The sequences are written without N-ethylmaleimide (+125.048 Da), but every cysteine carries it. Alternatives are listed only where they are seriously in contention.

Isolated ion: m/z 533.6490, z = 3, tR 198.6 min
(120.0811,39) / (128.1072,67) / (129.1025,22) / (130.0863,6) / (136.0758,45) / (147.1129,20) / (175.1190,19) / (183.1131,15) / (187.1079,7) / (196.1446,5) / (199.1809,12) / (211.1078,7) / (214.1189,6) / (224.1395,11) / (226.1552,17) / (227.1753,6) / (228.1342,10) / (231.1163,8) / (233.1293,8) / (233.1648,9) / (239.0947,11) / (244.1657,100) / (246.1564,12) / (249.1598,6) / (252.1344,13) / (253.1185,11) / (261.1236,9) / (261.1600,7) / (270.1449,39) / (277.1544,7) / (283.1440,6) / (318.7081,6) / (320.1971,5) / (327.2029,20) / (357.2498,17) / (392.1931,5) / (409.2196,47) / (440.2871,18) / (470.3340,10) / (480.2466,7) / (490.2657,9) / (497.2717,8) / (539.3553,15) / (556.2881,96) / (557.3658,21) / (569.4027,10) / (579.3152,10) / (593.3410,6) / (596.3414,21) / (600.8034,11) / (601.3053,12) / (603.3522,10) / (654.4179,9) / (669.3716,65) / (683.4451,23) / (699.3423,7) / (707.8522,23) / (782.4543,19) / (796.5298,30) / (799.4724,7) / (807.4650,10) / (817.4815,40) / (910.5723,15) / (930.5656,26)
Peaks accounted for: 175.12 (y1), 246.16 (y2), 409.22 (y3), 556.29 (y4), 669.37 (y5), 782.45 (y6), 557.37 (b5), 654.42 (b6), 817.48 (b7), 930.57 (b8), 392.19 (y3-NH3), 539.36 (b5-H2O), 318.71 (b6-H2O++), 799.47 (b7-H2O), 120.08 (immonium F), 136.08 (immonium Y)
Leading candidate: KITITPYLLFYAR
Posterior probability: 99%
Calculated mass: 1597.9232 Da
Mass error: +1.2 ppm
Explained intensity: 39%
Bonds covered: 8 of 12
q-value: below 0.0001
Source protein: BcDNA.LD22910 (Usp1, Q8I077)
Position in protein: 1025-1037
Protein's organism: Drosophila melanogaster

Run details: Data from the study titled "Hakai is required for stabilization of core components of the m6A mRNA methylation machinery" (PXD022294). The sample originates from Drosophila melanogaster. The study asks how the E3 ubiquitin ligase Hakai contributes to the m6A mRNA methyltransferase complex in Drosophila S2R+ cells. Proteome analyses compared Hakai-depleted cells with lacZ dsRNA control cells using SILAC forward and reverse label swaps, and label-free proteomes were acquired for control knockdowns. Proteins were subjected to digestion with trypsin. Measured on Q Exactive Plus (HCD).